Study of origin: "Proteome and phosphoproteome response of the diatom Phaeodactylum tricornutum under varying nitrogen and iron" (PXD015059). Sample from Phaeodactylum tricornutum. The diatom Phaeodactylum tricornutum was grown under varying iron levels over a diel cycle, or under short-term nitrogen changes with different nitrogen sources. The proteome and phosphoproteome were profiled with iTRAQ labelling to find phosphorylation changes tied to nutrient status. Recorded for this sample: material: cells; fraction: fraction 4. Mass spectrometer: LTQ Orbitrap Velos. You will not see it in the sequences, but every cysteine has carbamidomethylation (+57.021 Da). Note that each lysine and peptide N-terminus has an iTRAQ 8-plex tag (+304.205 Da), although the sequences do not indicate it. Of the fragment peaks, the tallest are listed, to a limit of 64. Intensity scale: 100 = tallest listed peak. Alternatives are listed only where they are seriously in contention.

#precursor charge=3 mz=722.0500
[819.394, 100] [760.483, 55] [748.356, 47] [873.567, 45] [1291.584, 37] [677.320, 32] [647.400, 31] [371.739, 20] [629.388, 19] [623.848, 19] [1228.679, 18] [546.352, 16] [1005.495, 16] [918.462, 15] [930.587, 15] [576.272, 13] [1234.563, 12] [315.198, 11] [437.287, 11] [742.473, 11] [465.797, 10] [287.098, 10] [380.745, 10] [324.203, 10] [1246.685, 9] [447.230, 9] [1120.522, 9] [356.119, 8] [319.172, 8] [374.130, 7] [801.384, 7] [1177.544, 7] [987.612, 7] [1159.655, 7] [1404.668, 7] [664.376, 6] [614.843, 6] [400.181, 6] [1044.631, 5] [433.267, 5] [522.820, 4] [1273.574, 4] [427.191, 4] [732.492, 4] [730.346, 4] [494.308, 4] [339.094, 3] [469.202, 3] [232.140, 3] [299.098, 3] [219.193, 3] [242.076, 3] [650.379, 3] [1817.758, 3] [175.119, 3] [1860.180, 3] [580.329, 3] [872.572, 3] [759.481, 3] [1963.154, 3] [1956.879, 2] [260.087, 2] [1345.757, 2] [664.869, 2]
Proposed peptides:
#1 GAITIIGGGDSVAATEQSGR | 99%
Modified residues: only the fixed ones; Formula: C83[13C]7H154N27[15N]O33; Theoretical neutral mass: 2163.1438 Da; Error: -7.2 ppm; Explained intensity: 77%; Backbone bonds with an ion: 18 of 19; Neutral mass: 2163.128 Da; Stretches of unproven order: G1-A2
Ions assigned: 819.394 (y8), 760.483 (b5), 748.356 (y7), 873.567 (b6), 1291.584 (y14), 677.320 (y6), 647.400 (b4), 629.388 (b4-H2O), 1228.679 (b11-H2O), 546.352 (b3), 1005.495 (y10), 918.462 (y9), 930.587 (b7), 576.272 (y5), 1234.563 (y13), 742.473 (b5-H2O), 287.098 (internal-GGGD), 1246.685 (b11), 447.230 (y4), 1120.522 (y11), 319.172 (y3), 801.384 (y8-H2O), 1177.544 (y12), 987.612 (b8), 1159.655 (b10), 1404.668 (y15), 1044.631 (b9), 433.267 (b2), 1273.574 (y14-H2O), 732.492 (a5), 730.346 (y7-H2O), 232.140 (y2), 242.076 (internal-GDS-H2O), 175.119 (y1), 260.087 (internal-GDS), 1345.757 (b12)